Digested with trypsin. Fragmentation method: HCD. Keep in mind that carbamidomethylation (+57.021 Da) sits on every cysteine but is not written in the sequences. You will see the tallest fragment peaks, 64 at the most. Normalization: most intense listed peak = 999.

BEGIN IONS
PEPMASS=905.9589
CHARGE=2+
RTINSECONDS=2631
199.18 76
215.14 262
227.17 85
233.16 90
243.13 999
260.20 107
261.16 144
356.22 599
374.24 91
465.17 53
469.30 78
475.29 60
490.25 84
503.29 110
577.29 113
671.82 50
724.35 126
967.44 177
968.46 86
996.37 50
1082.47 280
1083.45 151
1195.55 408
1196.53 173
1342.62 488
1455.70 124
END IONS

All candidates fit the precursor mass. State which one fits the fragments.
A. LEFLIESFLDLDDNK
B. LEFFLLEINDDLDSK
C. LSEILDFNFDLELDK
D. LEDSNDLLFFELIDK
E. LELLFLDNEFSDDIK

E

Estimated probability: 0.99
Labelled peaks:
ion	m/z
internal-LL-CO	199.18
a2	215.14
internal-LL	227.17
internal-LF-CO	233.16
b2	243.13
y2	260.20
internal-LF	261.16
b3	356.22
internal-LLF	374.24
b4	469.30
y4	490.25
internal-ELLF	503.29
y5	577.29
y11 2+	671.82
y6	724.35
y8	967.44
y9	1082.47
y10	1195.55
y11	1342.62
y12	1455.70